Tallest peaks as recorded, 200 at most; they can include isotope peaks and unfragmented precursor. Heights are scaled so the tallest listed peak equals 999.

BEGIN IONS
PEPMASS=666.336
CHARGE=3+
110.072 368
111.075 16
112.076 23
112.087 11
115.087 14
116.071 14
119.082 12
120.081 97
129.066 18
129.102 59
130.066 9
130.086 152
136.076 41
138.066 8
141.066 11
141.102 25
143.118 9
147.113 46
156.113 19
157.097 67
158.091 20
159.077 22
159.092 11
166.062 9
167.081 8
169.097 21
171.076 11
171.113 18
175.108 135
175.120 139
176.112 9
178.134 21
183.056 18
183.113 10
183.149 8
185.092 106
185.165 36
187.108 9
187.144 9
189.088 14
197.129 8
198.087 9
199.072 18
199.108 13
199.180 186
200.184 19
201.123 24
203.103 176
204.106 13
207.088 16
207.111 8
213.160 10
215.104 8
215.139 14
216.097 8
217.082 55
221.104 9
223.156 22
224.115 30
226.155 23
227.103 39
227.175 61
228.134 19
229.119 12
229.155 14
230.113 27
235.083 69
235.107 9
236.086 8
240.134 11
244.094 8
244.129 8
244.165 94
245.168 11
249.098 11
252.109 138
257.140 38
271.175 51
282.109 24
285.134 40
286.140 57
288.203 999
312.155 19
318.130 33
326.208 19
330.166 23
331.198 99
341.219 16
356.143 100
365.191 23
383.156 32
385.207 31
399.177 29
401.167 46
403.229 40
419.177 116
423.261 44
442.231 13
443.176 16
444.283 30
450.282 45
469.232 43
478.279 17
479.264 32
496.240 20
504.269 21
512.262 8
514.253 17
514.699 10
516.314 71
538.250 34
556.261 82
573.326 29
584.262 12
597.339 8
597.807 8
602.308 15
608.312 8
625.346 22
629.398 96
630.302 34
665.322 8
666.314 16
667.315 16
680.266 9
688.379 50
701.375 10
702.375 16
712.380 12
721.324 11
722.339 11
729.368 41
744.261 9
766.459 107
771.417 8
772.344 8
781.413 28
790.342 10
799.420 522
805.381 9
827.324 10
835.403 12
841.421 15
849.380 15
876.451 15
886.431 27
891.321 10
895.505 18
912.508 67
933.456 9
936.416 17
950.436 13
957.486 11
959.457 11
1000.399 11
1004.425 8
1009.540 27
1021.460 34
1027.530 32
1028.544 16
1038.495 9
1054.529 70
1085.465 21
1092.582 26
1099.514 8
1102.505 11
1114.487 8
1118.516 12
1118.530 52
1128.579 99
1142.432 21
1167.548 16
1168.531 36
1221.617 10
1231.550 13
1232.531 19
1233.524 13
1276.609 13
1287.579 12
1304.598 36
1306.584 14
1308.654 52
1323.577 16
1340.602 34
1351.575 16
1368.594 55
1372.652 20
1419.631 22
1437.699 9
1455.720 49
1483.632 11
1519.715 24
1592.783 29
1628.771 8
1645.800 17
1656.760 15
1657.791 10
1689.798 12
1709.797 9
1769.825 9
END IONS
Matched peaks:
y1 +R: 175.120
y2 +I: 288.203
y3 +D: 403.229
y4 +I: 516.314
y5 +I: 629.398
y6 +H: 766.459
y7 +E: 895.505
y8 +N: 1009.540
y11 +SEM[+15.9949]: 1372.652
y12 +F: 1519.715
y13 +H: 1656.760
b2 +II: 227.175
b3 +N: 341.219
b4 +H: 478.279
b5 +F: 625.346
b6 +S: 712.380
b7 +E: 841.421
b9 +M[+15.9949]N: 1102.505
b10 +E: 1231.550
b11 +H: 1368.594
b14 +IID: 1709.797
y1-NH3: 158.091
y2-NH3: 271.175
y9-CH4SO: 1092.582
y10-CH4SO: 1221.617
y11-CH4SO: 1308.654
y12-CH4SO: 1455.720
y13-CH4SO: 1592.783
y15-H2O++: 933.456
b5-NH3: 608.312
b9-CH4SO: 1038.495
b9-NH3: 1085.465
b10-CH4SO: 1167.548
b11-CH4SO: 1304.598
b11-NH3: 1351.575
b14-CH4SO: 1645.800
a2: 199.180
a4: 450.282
a11: 1340.602
int(INH): 365.191
int(NHF): 399.177
int(HIID): 479.264
int(INHF): 512.262
imm H: 110.072
imm R-NH3: 112.087
imm F: 120.081
imm H isotope: 111.075
a2 isotope: 200.184
Hits:
1. IINHFSEM[+15.9949]NEHIIDIR (99%)
Modified residues: oxidation on M8
Chemical formula: C87H137N25O27S
Matched intensity: 40%
Cleavages seen: 14 of 15
Observed mass: 1995.986 Da

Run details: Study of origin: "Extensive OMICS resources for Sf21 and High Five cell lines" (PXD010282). The study covers Spodoptera frugiperda and Trichoplusia ni. Sample details: strain: Sf21; material: cells; extract: tryptic peptides, high pH reversed-phase prefractionated; method: MaxQuant Andromeda peak list, HCD FTMS. Digestion protease: trypsin. Note that fragments of known charge are reported as if singly charged.